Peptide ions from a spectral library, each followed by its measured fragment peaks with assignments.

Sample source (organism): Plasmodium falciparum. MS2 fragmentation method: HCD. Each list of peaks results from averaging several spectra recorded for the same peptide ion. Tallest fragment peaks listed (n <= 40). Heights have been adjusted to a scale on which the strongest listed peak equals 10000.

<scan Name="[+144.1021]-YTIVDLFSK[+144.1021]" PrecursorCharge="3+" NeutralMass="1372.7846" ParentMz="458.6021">
<x>103.055 136.076 145.108 159.092 166.087 186.125 201.125 207.114 214.120 215.104 228.183 233.166 245.188 258.194 291.216 308.175 360.239 372.239 376.246 378.249 388.234 391.212 404.301 409.223 443.313 450.287 471.308 478.281 494.313 504.298 507.309 522.308 525.319 551.371 621.377 638.404 733.405 734.405 736.405 753.432</x>
<h>432 295 2028 298 297 463 805 722 1885 395 321 418 680 413 7217 1221 459 1553 418 10000 379 780 2639 2825 891 378 1650 1175 857 806 524 3096 3181 289 894 484 358 465 4065 328</h>
<label>"" "immonium Y" "cleaved tag" "" "" "" "" "" "" "internal VD" "" "" "" "" "y1" "b1" "y2-H2O" "" "" "y2" "" "b2-H2O" "" "b2" "" "" "" "" "a3" "b3-H2O" "y3-H2O" "b3" "y3" "" "b4" "y4" "" "" "b5" "y5"</label>
</scan>
How sure: 0.99

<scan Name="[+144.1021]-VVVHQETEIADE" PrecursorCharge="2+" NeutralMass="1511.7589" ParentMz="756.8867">
<x>110.071 130.050 136.076 145.108 148.060 175.119 185.056 187.071 213.087 231.098 244.177 245.077 263.087 266.125 290.190 298.704 340.223 341.146 343.246 354.220 404.744 414.320 418.741 442.315 451.747 460.260 469.265 510.784 511.774 519.789 524.781 533.786 551.379 576.331 579.374 590.329 683.361 707.433 836.475 1066.566</x>
<h>1918 670 984 1503 1548 685 833 709 676 950 986 675 1727 699 760 1189 713 770 2617 4255 957 1011 5674 5645 988 7520 3784 924 1362 2070 6519 10000 2281 967 4370 1631 817 1729 1396 1051</h>
<label>"immonium H" "y1-H2O" "" "cleaved tag" "y1" "" "" "internal AD" "internal ET-H2O" "internal ET" "b1" "y2-H2O" "y2" "internal HQ" "" "" "" "" "b2" "" "" "a3" "b6++" "b3" "" "b7-H2O++" "b7++" "" "" "" "b8-H2O++" "b8++" "a4" "" "b4" "b9++" "b11++" "b5" "b6" "b8"</label>
</scan>
How sure: 0.99

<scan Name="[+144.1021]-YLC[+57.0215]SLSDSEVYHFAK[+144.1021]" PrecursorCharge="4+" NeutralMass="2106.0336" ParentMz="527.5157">
<x>110.072 133.044 136.076 145.108 157.061 173.129 175.072 175.120 201.124 203.067 217.083 272.089 280.155 290.100 291.216 301.131 308.174 314.100 316.152 323.695 332.111 362.254 392.265 401.133 405.227 419.143 421.259 438.286 490.281 509.323 559.303 562.800 577.314 581.291 588.290 646.383 650.313 663.830 668.324 809.448</x>
<h>5981 1451 2983 3633 1581 1370 1287 1895 1332 2810 2864 1499 1407 1338 9878 2410 5083 1677 1375 4978 1333 9717 1251 2180 1864 1796 3635 1815 4514 10000 2423 1886 1511 2408 3455 4443 3704 1893 3042 2729</h>
<label>"immonium H" "immonium C(cam)" "immonium Y" "cleaved tag" "" "internal SL-CO" "internal SD-CO" "" "internal SL" "internal SD" "internal SE" "internal SDS-H2O" "" "internal SDS" "y1" "internal YH" "b1" "internal DSE-H2O" "internal LSD" "y4++" "internal DSE" "y2" "" "" "y5++" "internal SDSE" "b2" "" "" "y3" "" "y8++" "" "b3" "" "y4" "b4-H2O" "y10++" "b4" "y5"</label>
</scan>
How sure: 0.99